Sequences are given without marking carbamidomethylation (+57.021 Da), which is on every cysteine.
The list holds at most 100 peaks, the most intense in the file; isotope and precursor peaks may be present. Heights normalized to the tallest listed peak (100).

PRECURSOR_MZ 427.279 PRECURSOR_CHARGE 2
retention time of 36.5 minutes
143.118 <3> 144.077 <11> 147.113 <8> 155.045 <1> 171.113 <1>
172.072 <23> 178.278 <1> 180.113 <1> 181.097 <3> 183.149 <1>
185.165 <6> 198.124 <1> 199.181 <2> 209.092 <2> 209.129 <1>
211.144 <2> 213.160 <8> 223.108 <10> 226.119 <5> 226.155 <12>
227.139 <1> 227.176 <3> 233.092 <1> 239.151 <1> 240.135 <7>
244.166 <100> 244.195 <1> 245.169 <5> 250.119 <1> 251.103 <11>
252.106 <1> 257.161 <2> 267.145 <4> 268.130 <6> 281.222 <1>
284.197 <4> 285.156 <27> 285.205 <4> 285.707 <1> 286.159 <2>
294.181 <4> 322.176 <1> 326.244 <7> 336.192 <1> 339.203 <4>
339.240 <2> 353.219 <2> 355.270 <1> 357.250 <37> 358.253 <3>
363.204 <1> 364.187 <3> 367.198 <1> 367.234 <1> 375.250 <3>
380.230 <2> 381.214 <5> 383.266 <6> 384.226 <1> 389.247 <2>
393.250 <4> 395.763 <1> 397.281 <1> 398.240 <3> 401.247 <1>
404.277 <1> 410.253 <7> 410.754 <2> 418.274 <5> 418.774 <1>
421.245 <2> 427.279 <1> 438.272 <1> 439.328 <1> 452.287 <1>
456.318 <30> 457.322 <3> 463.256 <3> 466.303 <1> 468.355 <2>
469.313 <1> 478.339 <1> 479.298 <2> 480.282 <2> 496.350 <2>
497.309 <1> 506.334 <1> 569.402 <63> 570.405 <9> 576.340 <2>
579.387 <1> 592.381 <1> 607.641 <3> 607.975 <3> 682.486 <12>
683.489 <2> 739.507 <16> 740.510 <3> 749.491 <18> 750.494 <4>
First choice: NGLLVLPK, probability 0.99
Backbone bonds with an ion: 7 of 7
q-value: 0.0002
Protein match: Fanconi anemia group J protein (BRIP1, Q9BX63)
Residues: 568-575
Taxon: Homo sapiens
Precursor neutral mass: 852.543 Da
Order not shown by the fragments: none
Annotated peaks: 143.118 int. GL-CO, 144.077 a2, 147.113 y1, 155.045 b2-NH3, 171.113 int. GL, 172.072 b2, 183.149 int. LP-CO, 185.165 int. LV-CO, 199.181 int. LL-CO, 211.144 int. LP, 213.160 int. LV, 226.155 y2-H2O, 227.139 y2-NH3, 227.176 int. LL, 244.166 y2, 245.169 y2 iso1, 257.161 a3, 267.145 b3-H2O, 268.130 b3-NH3, 284.197 int. GLL, 285.156 b3, 285.205 y5 2+, 285.707 y5 2+ iso1, 286.159 b3 iso1, 326.244 int. LLV, 339.240 y3-H2O, 357.250 y3, 358.253 y3 iso1, 380.230 b4-H2O, 381.214 b4-NH3, 383.266 int. GLLV, 398.240 b4, 418.274 prec-H2O 2+, 418.774 prec-H2O 2+ iso1, 427.279 prec 2+, 439.328 int. LLVL, 456.318 y4, 457.322 y4 iso1, 469.313 a5, 479.298 b5-H2O, 480.282 b5-NH3, 497.309 b5, 569.402 y5, 570.405 y5 iso1, 592.381 b6-H2O, 682.486 y6, 683.489 y6 iso1, 739.507 y7, 740.510 y7 iso1

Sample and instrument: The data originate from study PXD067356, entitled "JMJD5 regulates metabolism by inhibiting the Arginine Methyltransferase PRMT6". The study's record names Homo sapiens and Mus musculus. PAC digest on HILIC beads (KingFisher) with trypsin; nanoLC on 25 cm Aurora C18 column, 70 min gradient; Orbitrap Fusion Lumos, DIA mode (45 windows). Conditions of this sample: genotype: JMJD5 wild type. The protease here was trypsin. Fragment spectra were generated by HCD and measured on Orbitrap Fusion Lumos.